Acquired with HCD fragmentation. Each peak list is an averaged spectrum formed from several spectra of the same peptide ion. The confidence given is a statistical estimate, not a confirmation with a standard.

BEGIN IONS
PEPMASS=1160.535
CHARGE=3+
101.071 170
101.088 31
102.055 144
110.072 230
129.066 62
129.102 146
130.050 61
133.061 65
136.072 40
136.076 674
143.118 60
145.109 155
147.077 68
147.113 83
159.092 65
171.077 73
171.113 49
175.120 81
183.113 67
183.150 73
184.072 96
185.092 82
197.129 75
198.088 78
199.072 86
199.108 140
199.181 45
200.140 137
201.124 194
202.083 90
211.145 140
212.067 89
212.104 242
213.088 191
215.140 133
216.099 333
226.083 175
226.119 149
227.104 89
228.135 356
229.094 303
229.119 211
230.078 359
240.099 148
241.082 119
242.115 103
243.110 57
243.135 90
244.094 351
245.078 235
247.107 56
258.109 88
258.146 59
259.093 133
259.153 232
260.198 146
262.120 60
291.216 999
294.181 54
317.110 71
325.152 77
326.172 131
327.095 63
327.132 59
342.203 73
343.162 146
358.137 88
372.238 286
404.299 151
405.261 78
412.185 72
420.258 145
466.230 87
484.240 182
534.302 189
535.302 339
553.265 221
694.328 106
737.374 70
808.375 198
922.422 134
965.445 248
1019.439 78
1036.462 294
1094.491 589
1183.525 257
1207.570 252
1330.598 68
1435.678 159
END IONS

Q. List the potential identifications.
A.
1. [iTRAQ4plex]-NIYSNNDEILDIENEQTFFNNNC[Carbamidomethyl]NEK[iTRAQ4plex], confident

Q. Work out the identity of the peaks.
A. 101.071 imm(Q), 102.055 imm(E), 136.076 imm(Y), 145.109 cleaved tag, 259.153 b1+, 291.216 y1+, 342.203 ILD internal, 372.238 b2+, 420.258 y2+, 534.302 y3+, 535.302 b3+, 694.328 y4+, 808.375 y5+, 922.422 y6+, 965.445 b7+, 1019.439 y7-NH3+, 1036.462 y7+, 1094.491 b8+, 1183.525 y8+, 1207.570 b9+, 1330.598 y9+, 1435.678 b11+

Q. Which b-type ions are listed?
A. b1, b2, b3, b7, b8, b9 and b11.

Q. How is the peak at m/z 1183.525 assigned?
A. The peak at m/z 1183.525 is y8+: the last 8 residues (FNNNCNEK), charge 1+.

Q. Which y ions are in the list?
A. y1, y2, y3, y4, y5, y6, y7, y8 and y9.